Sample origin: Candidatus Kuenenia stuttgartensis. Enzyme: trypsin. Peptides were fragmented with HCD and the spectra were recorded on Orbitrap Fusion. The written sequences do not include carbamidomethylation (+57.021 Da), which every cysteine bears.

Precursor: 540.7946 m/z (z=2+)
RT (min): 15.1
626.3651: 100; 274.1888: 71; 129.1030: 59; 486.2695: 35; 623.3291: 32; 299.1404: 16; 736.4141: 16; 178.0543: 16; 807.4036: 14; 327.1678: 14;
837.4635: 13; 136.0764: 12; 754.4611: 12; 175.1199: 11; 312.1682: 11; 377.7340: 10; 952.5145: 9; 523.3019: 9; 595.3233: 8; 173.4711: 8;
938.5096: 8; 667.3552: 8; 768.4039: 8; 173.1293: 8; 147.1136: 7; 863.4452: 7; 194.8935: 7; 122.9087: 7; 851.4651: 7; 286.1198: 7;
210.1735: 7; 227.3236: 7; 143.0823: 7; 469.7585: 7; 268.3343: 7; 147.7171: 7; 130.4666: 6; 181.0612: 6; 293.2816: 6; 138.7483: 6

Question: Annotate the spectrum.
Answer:
mz,ion
175.1199,y1
274.1888,y2
486.2695,y4
623.3291,y5
312.1682,y5++
736.4141,y6
837.4635,y7
938.5096,y8
469.7585,y8++
143.0823,b2
595.3233,b6
807.4036,b8
327.1678,b4-H2O

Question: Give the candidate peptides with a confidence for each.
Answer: AATTLHPDVR
Match probability: 0.99

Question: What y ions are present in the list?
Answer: y1, y2, y4, y5, y6, y7 and y8.

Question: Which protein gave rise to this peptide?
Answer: CoA activase (kuste2937, Q1Q104, Kuenenia stuttgartiensis), residues 98 to 107; the same sequence is also encoded elsewhere (other genes: 2).

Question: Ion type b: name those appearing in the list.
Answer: b2, b6 and b8.

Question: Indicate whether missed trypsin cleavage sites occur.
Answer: The peptide contains none.